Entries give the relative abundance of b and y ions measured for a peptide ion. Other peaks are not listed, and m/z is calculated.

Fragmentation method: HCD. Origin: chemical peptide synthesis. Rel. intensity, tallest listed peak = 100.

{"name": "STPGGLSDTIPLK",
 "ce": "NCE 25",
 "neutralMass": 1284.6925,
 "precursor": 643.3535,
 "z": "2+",
 "data": {"189.087": [3.0, "b2"],"357.250": [5.0, "y3"],"549.314": [100.0, "y11²⁺"],"773.440": [3.0, "y7"],"943.546": [2.0, "y9"],"1000.567": [2.0, "y10"],"1097.620": [6.0, "y11"]}}

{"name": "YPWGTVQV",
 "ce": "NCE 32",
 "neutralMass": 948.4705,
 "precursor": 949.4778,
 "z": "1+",
 "data": {"246.145": [32.0, "y2"],"261.123": [100.0, "b2"],"345.213": [8.0, "y3"],"446.261": [6.0, "y4"],"447.203": [55.0, "b3"],"504.224": [57.0, "b4"],"605.272": [36.0, "b5"],"689.362": [11.0, "y6"],"704.340": [30.0, "b6"],"786.414": [46.0, "y7"],"832.399": [22.0, "b7"]}}

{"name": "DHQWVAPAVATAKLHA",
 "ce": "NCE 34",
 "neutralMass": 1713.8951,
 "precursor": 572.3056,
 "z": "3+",
 "data": {"227.114": [47.0, "y2"],"253.093": [76.0, "b2"],"284.119": [3.0, "b4²⁺"],"320.692": [14.0, "y6²⁺"],"333.653": [7.0, "b5²⁺"],"340.198": [23.0, "y3"],"356.211": [21.0, "y7²⁺"],"369.172": [14.0, "b6²⁺"],"381.152": [59.0, "b3"],"405.745": [12.0, "y8²⁺"],"417.698": [22.0, "b7²⁺"],"441.264": [3.0, "y9²⁺"],"453.217": [8.0, "b8²⁺"],"468.293": [21.0, "y4"],"489.790": [46.0, "y10²⁺"],"502.751": [4.0, "b9²⁺"],"525.309": [13.0, "y11²⁺"],"539.330": [25.0, "y5"],"567.231": [52.0, "b4"],"640.378": [55.0, "y6"],"666.299": [56.0, "b5"],"667.883": [3.0, "y13²⁺"],"711.415": [69.0, "y7"],"737.337": [100.0, "b6"],"810.483": [26.0, "y8"],"834.389": [2.0, "b7"],"881.520": [17.0, "y9"],"905.426": [46.0, "b8"],"978.573": [23.0, "y10"],"1004.495": [5.0, "b9"],"1049.610": [7.0, "y11"],"1148.679": [3.0, "y12"]}}

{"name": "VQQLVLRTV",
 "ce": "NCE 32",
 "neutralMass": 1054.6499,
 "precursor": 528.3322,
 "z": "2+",
 "data": {"118.086": [3.0, "y1"],"219.134": [4.0, "y2"],"228.134": [54.0, "b2"],"294.197": [1.0, "y5²⁺"],"356.193": [20.0, "b3"],"375.235": [17.0, "y3"],"469.277": [6.0, "b4"],"469.793": [30.0, "b8²⁺"],"478.798": [2.0, "y8²⁺"],"488.319": [39.0, "y4"],"587.388": [44.0, "y5"],"700.472": [47.0, "y6"],"828.530": [100.0, "y7"],"837.531": [2.0, "b7"],"956.589": [3.0, "y8"]}}

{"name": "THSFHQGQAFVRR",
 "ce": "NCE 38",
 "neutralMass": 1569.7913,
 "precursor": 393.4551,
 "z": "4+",
 "data": {"166.114": [2.0, "y2²⁺"],"175.119": [100.0, "y1"],"215.648": [3.0, "y3²⁺"],"239.114": [51.0, "b2"],"289.182": [7.0, "y4²⁺"],"305.640": [2.0, "b5²⁺"],"324.701": [13.0, "y5²⁺"],"326.146": [19.0, "b3"],"331.220": [3.0, "y2"],"366.869": [20.0, "y9³⁺"],"388.730": [6.0, "y6²⁺"],"398.180": [2.0, "b7²⁺"],"417.241": [69.0, "y7²⁺"],"430.288": [4.0, "y3"],"481.270": [59.0, "y8²⁺"],"549.799": [17.0, "y9²⁺"],"577.357": [6.0, "y4"],"623.334": [4.0, "y10²⁺"],"648.394": [6.0, "y5"],"666.850": [3.0, "y11²⁺"],"833.474": [5.0, "y7"]}}

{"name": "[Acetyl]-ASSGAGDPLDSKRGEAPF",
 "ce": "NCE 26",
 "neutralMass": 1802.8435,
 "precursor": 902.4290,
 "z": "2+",
 "data": {"201.087": [3.0, "b2"],"263.139": [26.0, "y2"],"288.119": [3.0, "b3"],"334.176": [5.0, "y3"],"345.140": [13.0, "b4"],"416.178": [10.0, "b5"],"473.199": [2.0, "b6"],"588.226": [4.0, "b7"],"608.820": [100.0, "y11²⁺"],"666.333": [3.0, "y12²⁺"],"671.323": [1.0, "b14²⁺"],"676.341": [4.0, "y6"],"694.844": [5.0, "y13²⁺"],"730.362": [15.0, "y14²⁺"],"735.845": [4.0, "b15²⁺"],"758.873": [7.0, "y15²⁺"],"771.363": [8.0, "b16²⁺"],"802.389": [5.0, "y16²⁺"],"804.436": [2.0, "y7"],"819.890": [2.0, "b17²⁺"],"845.905": [11.0, "y17²⁺"],"891.468": [15.0, "y8"],"1006.495": [6.0, "y9"],"1119.579": [1.0, "y10"],"1216.632": [27.0, "y11"],"1331.659": [2.0, "y12"],"1388.680": [5.0, "y13"],"1459.718": [1.0, "y14"],"1470.682": [2.0, "b15"],"1516.739": [2.0, "y15"],"1541.719": [5.0, "b16"]}}

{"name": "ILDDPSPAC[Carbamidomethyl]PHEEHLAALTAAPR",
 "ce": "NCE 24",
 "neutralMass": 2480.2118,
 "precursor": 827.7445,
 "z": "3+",
 "data": {"227.175": [33.9, "b2"],"272.172": [1.7, "y2"],"342.202": [11.9, "b3"],"343.209": [3.4, "y3"],"414.246": [1.7, "y4"],"457.229": [35.6, "b4"],"510.801": [1.7, "y10²⁺"],"515.294": [5.1, "y5"],"554.282": [3.4, "b5"],"575.322": [1.7, "y11²⁺"],"628.378": [3.4, "y6"],"641.314": [8.5, "b6"],"699.415": [6.8, "y7"],"756.900": [16.9, "y14²⁺"],"770.452": [10.2, "y8"],"799.849": [3.4, "b14²⁺"],"809.404": [1.7, "b8"],"836.915": [8.5, "y15²⁺"],"856.391": [5.1, "b15²⁺"],"872.433": [3.4, "y16²⁺"],"883.536": [3.4, "y9"],"891.909": [3.4, "b16²⁺"],"920.960": [45.8, "y17²⁺"],"927.428": [3.4, "b17²⁺"],"964.476": [15.3, "y18²⁺"],"969.435": [3.4, "b9"],"983.970": [1.7, "b18²⁺"],"1013.002": [100.0, "y19²⁺"],"1020.595": [1.7, "y10"],"1070.516": [15.3, "y20²⁺"],"1128.029": [45.8, "y21²⁺"],"1184.571": [3.4, "y22²⁺"],"1512.792": [3.4, "y14"]}}

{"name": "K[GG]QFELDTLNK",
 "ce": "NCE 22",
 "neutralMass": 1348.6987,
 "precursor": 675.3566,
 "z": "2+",
 "data": {"147.113": [9.0, "y1"],"261.156": [22.0, "y2"],"371.204": [38.0, "b2"],"374.240": [8.0, "y3"],"475.287": [27.0, "y4"],"518.272": [15.0, "b3"],"590.314": [18.0, "y5"],"647.315": [18.0, "b4"],"703.398": [19.0, "y6"],"760.399": [11.0, "b5"],"832.441": [23.0, "y7"],"875.426": [24.0, "b6"],"976.473": [8.0, "b7"],"979.509": [100.0, "y8"],"1089.557": [28.0, "b8"],"1107.568": [11.0, "y9"],"1203.600": [10.0, "b9"]}}

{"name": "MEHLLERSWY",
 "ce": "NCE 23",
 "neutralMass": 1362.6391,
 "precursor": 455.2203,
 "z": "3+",
 "data": {"182.081": [100.0, "y1"],"256.120": [2.3, "b4²⁺"],"261.090": [4.7, "b2"],"312.662": [9.3, "b5²⁺"],"368.160": [4.7, "y2"],"377.184": [2.3, "b6²⁺"],"398.149": [23.3, "b3"],"427.214": [4.7, "y6²⁺"],"483.756": [4.7, "y7²⁺"],"498.750": [34.9, "b8²⁺"],"511.233": [16.3, "b4"],"552.285": [16.3, "y8²⁺"],"591.790": [69.8, "b9²⁺"],"611.294": [14.0, "y4"],"616.807": [97.7, "y9²⁺"],"624.317": [4.7, "b5"],"740.336": [46.5, "y5"],"853.420": [14.0, "y6"],"966.504": [9.3, "y7"],"996.493": [9.3, "b8"]}}